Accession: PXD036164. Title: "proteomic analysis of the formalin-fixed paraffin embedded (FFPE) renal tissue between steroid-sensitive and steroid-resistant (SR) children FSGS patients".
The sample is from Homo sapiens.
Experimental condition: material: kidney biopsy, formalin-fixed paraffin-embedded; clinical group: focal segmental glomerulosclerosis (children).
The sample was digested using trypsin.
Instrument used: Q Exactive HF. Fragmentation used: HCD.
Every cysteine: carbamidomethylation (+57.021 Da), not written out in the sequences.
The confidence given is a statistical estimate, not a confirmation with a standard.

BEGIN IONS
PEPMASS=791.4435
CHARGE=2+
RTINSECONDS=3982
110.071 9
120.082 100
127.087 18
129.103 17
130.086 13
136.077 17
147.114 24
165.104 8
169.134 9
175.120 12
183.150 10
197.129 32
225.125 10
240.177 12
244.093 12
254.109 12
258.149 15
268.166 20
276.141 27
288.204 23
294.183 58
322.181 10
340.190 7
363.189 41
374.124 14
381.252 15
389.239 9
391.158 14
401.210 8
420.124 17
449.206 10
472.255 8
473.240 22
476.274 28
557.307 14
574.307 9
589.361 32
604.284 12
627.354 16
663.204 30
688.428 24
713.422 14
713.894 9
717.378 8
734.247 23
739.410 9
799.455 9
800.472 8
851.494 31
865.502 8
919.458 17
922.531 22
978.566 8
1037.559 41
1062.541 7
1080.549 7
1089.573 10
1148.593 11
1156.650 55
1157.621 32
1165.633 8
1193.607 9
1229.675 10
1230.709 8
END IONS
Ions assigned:
- 147.114: y1
- 389.239: y3
- 865.502: y7
- 1229.675: y11
- 713.422: y13^2
- 254.109: b3
- 604.284: b7
- 717.378: b8
- 1080.549: b11
- 129.103: y1-H2O
- 130.086: y1-NH3
- 258.149: y2-H2O
- 449.206: b6-H2O
- 1062.541: b11-H2O
- 110.071: immonium H
- 136.077: immonium Y
Putative peptide: [Formyl]-GAPVGGHILSYLLEK
P(correct): 0.80
Neutral mass: 1580.872 Da